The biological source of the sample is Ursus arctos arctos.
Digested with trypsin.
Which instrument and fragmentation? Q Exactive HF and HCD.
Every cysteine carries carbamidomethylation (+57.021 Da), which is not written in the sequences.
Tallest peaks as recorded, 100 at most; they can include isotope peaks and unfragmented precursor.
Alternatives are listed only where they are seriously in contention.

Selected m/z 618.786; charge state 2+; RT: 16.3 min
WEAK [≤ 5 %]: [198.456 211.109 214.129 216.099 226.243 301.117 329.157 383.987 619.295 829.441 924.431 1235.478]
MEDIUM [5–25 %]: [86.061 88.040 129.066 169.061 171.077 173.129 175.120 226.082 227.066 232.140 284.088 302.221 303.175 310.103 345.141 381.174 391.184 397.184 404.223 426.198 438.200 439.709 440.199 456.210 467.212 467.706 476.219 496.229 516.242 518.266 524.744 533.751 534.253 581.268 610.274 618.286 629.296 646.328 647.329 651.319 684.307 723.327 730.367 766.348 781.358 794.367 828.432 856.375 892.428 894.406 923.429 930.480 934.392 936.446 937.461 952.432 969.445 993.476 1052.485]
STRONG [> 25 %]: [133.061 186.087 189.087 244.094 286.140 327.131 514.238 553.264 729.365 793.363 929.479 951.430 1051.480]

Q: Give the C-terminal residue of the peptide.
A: Arginine [R].

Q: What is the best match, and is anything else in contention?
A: DQTVM(ox)QNTAGR [firm, 99%]

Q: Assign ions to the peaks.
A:
175.120 y1
232.140 y2
303.175 y3
404.223 y4
518.266 y5
646.328 y6
793.363 y7
397.184 y7++
892.428 y8
993.476 y9
244.094 b2
345.141 b3
934.392 b8
214.129 y2-H2O
629.296 y6-NH3
729.365 y7-CH4SO
828.432 y8-CH4SO
438.200 y8-NH3++
929.479 y9-CH4SO
226.082 b2-H2O
227.066 b2-NH3
327.131 b3-H2O
426.198 b4-H2O
88.040 a1
216.099 a2
610.274 precursor-NH3++
476.219 int(QTVM(ox))
647.329 y6 isotope
730.367 y7-CH4SO isotope
794.367 y7 isotope
829.441 y8-CH4SO isotope
930.480 y9-CH4SO isotope

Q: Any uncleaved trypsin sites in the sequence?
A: It has none.

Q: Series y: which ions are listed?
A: y1, y2, y3, y4, y5, y6, y7, y8 and y9.

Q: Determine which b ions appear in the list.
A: b2, b3 and b8.